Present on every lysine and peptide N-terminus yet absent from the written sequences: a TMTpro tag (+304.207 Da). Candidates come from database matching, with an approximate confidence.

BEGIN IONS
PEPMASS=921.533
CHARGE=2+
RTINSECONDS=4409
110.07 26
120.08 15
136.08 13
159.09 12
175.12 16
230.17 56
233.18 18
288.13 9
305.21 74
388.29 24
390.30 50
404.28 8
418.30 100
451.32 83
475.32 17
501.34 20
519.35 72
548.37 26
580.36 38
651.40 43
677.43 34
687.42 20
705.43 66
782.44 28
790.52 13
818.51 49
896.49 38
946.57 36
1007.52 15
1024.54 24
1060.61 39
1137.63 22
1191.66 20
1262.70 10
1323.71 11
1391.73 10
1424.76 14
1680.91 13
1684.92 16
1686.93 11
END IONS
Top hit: LTWLQNMAEK, probability 99%
Explained intensity: 79%
From protein: Dedicator of cytokinesis protein 8 (Dock8, Q8C147)
Protein positions: 1643-1652
Organism: Mus musculus
Observed mass: 1841.051 Da
Order not fixed by the main ion series: none
Annotation: 159.09 is imm(W) | 288.13 is int. TW | 305.21 is whole tag | 390.30 is a1 | 418.30 is b1 | 451.32 is y1 | 501.34 is b2-H2O | 519.35 is b2 | 580.36 is y2 | 651.40 is y3 | 677.43 is a3 | 687.42 is b3-H2O | 705.43 is b3 | 782.44 is y4 | 790.52 is a4 | 818.51 is b4 | 896.49 is y5 | 946.57 is b5 | 1007.52 is y6-NH3 | 1024.54 is y6 | 1060.61 is b6 | 1137.63 is y7 | 1191.66 is b7 | 1262.70 is b8 | 1323.71 is y8 | 1391.73 is b9 | 1424.76 is y9

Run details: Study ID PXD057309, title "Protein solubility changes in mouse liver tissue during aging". Derived from Mus musculus. Liver fractions run on short gels, in-gel trypsin digestion, TMT 18-plex labelling, pooled, basic pH reverse-phase offline fractionation, nano C18 acidic LC-MS/MS (90 min) in data-dependent HCD mode. Enzymatic digestion was performed using trypsin. Spectra were acquired by HCD fragmentation; the instrument was Orbitrap Exploris 480.